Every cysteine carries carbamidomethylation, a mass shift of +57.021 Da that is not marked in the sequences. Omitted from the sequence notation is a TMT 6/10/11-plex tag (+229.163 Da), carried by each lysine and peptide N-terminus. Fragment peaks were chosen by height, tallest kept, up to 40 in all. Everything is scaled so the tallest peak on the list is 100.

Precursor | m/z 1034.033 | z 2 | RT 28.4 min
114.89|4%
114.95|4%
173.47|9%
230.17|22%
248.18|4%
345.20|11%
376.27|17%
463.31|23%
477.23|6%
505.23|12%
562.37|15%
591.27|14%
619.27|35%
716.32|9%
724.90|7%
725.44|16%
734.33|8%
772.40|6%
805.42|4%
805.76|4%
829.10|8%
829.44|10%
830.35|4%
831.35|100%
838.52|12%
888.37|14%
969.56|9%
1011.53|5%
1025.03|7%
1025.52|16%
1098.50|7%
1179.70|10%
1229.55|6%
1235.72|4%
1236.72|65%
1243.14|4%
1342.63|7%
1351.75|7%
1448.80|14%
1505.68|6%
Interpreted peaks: {"y1 +K": 376.27, "y2 +S": 463.31, "y3 +V": 562.37, "y4 +Y": 725.44, "y5 +L": 838.52, "y6 +M": 969.56, "y8 +PL": 1179.70, "y9 +G": 1236.72, "y10 +N(deam)": 1351.75, "y11 +P": 1448.80, "y11^2": 724.90, "b1 +D": 345.20, "b2 +C": 505.23, "b3 +N": 619.27, "b4 +P": 716.32, "b5 +N(deam)": 831.35, "b6 +G": 888.37, "b8 +PL": 1098.50, "b9 +M": 1229.55, "b10 +L": 1342.63, "b11 +Y": 1505.68, "a2": 477.23, "a3": 591.27, "p-18^2": 1025.03, "p-17^2": 1025.52, "intact tag": 230.17}
Peptide: DCNPN(deam)GPLMLYVSK
Chance of being right: 0.99
Calculated mass: 2066.0582 Da | Explained intensity: 86% | Cleavages seen: 12 of 13 | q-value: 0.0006 | Protein match: Elongation factor 2 (CTHT_0033570, G0S5T7) | Position in protein: 373-386 | Protein's organism: Chaetomium thermophilum | Observed mass: 2066.051 Da

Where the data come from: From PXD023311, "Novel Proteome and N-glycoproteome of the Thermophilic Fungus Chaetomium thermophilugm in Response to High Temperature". The sample was prepared from Thermochaetoides thermophila. Sample details: strain: CGMCC 3.17990; material: mycelium; medium: CCM medium; time: 3 days growth; temperature: 30, 50 and 55 °C mixed in one TMT set; fraction: 3. The peptides result from digestion with trypsin. The peptide ions were fragmented by HCD; the mass spectrometer was Q Exactive Plus.